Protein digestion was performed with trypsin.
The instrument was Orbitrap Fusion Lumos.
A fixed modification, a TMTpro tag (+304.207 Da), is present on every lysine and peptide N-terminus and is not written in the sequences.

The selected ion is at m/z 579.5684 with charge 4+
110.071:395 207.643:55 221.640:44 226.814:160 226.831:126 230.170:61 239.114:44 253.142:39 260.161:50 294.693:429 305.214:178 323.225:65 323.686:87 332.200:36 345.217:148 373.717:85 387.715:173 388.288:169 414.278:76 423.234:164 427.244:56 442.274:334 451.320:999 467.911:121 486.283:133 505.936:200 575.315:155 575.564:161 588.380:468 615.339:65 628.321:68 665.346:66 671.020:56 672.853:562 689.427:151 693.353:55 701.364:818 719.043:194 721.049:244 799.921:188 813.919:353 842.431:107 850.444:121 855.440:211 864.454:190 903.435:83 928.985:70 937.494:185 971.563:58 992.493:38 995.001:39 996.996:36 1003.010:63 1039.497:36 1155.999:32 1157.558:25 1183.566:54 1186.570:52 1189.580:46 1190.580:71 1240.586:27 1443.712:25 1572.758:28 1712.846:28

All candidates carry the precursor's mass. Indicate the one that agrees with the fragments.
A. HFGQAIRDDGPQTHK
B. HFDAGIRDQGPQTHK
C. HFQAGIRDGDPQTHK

A

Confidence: 0.99
Peaks accounted for: imm. H = 110.07, b1++ = 221.64, int. TH = 239.11, y2++ = 294.69, tag ion = 305.21, b3++ = 323.69, y3++ = 345.22, b4++ = 387.72, a1 = 414.28, b5++ = 423.23, b1 = 442.27, y1 = 451.32, b10+++ = 467.91, y6++ = 486.28, precursor-NH3++++ = 575.32, precursor-NH3++++ M+1 = 575.56, y2 = 588.38, b8++ = 615.34, b9++ = 672.85, y3 = 689.43, b10++ = 701.36, b12++ = 813.92, b13-H2O++ = 855.44, y14-NH3++ = 928.99, y14++ = 937.49, y6 = 971.56